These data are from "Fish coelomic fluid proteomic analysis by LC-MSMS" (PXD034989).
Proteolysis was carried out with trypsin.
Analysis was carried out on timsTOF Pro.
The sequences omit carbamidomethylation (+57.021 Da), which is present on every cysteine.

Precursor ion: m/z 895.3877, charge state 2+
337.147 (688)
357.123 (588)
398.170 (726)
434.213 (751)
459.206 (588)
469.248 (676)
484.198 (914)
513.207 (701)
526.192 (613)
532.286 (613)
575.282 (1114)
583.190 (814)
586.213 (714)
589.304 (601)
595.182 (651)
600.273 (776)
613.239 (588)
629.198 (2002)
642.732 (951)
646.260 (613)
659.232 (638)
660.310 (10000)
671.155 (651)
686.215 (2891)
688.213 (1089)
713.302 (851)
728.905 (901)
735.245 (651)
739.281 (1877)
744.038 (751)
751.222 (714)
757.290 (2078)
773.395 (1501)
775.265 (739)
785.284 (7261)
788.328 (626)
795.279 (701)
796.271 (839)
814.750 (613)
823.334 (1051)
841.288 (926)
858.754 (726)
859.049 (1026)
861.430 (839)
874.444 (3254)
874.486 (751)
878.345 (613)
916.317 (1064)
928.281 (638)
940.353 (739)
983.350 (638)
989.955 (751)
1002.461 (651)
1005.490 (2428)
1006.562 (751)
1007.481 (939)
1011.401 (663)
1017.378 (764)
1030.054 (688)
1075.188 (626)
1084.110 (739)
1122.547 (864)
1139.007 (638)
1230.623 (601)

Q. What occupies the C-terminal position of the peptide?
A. Arginine [R].

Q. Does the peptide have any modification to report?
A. Yes. To be listed: cyclisation to pyroglutamate on the N-terminus.

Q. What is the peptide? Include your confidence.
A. [Gln->pyro-Glu]-QQCNDGVMTLPECVR, 99%

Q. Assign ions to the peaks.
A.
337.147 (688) unassigned
357.123 (588) unassigned
398.170 (726) unassigned
434.213 (751) y3
459.206 (588) unassigned
469.248 (676) unassigned
484.198 (914) unassigned
513.207 (701) unassigned
526.192 (613) unassigned
532.286 (613) unassigned
575.282 (1114) unassigned
583.190 (814) unassigned
586.213 (714) unassigned
589.304 (601) unassigned
595.182 (651) unassigned
600.273 (776) unassigned
613.239 (588) unassigned
629.198 (2002) b5
642.732 (951) unassigned
646.260 (613) unassigned
659.232 (638) unassigned
660.310 (10000) y5
671.155 (651) unassigned
686.215 (2891) b6
688.213 (1089) unassigned
713.302 (851) unassigned
728.905 (901) unassigned
735.245 (651) unassigned
739.281 (1877) unassigned
744.038 (751) unassigned
751.222 (714) unassigned
757.290 (2078) a7
773.395 (1501) y6
775.265 (739) unassigned
785.284 (7261) b7
788.328 (626) unassigned
795.279 (701) unassigned
796.271 (839) unassigned
814.750 (613) unassigned
823.334 (1051) unassigned
841.288 (926) unassigned
858.754 (726) unassigned
859.049 (1026) unassigned
861.430 (839) unassigned
874.444 (3254) y7
874.486 (751) unassigned
878.345 (613) unassigned
916.317 (1064) b8
928.281 (638) unassigned
940.353 (739) unassigned
983.350 (638) unassigned
989.955 (751) unassigned
1002.461 (651) unassigned
1005.490 (2428) y8
1006.562 (751) unassigned
1007.481 (939) unassigned
1011.401 (663) unassigned
1017.378 (764) b9
1030.054 (688) unassigned
1075.188 (626) unassigned
1084.110 (739) unassigned
1122.547 (864) unassigned
1139.007 (638) unassigned
1230.623 (601) unassigned

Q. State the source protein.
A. Complement factor H like 1 (A0A8C1LWA6, Cyprinus carpio), residues 912 to 926 (not unique: other genes encoding it, 7).

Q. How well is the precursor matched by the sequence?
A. Calculated m/z: 895.3869; error: +0.8 ppm.

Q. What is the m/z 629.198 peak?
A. You are looking at b5 at m/z 629.198, which corresponds to the first 5 residues (QQCND), charge 1+.

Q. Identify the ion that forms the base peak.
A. m/z 660.310 is assigned as y5, that is, the last 5 residues (PECVR), charge 1+.